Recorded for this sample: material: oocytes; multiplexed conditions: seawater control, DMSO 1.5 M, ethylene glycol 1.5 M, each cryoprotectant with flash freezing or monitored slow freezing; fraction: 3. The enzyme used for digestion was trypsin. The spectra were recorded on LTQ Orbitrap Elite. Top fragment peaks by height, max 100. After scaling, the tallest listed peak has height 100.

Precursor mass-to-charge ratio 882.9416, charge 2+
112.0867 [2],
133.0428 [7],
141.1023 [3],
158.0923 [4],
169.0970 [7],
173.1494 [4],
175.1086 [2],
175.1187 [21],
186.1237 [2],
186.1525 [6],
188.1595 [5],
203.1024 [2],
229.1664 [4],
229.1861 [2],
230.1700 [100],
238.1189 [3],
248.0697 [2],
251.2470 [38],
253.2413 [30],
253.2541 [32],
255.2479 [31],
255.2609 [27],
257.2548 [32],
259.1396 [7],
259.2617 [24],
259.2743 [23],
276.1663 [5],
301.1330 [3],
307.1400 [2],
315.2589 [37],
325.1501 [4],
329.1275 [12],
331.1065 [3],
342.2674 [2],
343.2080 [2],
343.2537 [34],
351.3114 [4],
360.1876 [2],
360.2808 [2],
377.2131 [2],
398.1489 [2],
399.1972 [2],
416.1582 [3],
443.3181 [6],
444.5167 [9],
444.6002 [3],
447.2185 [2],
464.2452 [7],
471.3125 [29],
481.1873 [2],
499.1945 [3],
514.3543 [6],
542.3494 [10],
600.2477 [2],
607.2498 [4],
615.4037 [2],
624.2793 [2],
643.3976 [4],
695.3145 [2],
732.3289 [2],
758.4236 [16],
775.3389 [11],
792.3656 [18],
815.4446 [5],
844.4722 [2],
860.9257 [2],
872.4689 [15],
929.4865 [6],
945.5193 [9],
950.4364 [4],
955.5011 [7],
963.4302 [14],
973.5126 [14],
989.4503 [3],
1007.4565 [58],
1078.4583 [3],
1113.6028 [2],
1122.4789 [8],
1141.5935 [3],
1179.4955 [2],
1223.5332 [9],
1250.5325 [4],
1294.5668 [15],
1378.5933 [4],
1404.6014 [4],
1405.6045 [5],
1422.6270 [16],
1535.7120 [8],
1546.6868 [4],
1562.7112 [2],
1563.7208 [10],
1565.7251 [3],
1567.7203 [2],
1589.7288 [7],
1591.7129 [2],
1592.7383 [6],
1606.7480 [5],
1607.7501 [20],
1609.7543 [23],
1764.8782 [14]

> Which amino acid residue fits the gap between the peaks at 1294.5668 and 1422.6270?
That is a gap of 128.0602, so it matches glutamine (Q) (residue mass 128.0586).

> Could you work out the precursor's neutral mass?
In daltons, 1763.869, from (m/z − 1.00728) × 2.

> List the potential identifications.
(tmt)-IQATDGGTPAC(cam)STTR [firm, 99%]

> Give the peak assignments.
- immonium R-NH3, 112.0867
- immonium C(cam), 133.0428
- y1-NH3, 158.0923
- y1, 175.1187
- whole tag, 230.1700
- y2-NH3, 259.1396
- y2, 276.1663
- a1, 315.2589
- internal PAC(cam), 329.1275
- b1, 343.2537
- y3-NH3, 360.1876
- y3, 377.2131
- internal PAC(cam)S, 416.1582
- a2, 443.3181
- y4, 464.2452
- b2, 471.3125
- a3, 514.3543
- b3, 542.3494
- y5-NH3, 607.2498
- a4, 615.4037
- y5, 624.2793
- b4, 643.3976
- y6, 695.3145
- b5, 758.4236
- y7-NH3, 775.3389
- y7, 792.3656
- b6, 815.4446
- a7, 844.4722
- b7, 872.4689
- a8, 945.5193
- y9, 950.4364
- b8-H2O, 955.5011
- b8, 973.5126
- y10-H2O, 989.4503
- y10, 1007.4565
- a10, 1113.6028
- y11, 1122.4789
- b10, 1141.5935
- y12, 1223.5332
- y13, 1294.5668
- y14-NH3, 1405.6045
- y14, 1422.6270
- prec, 1764.8782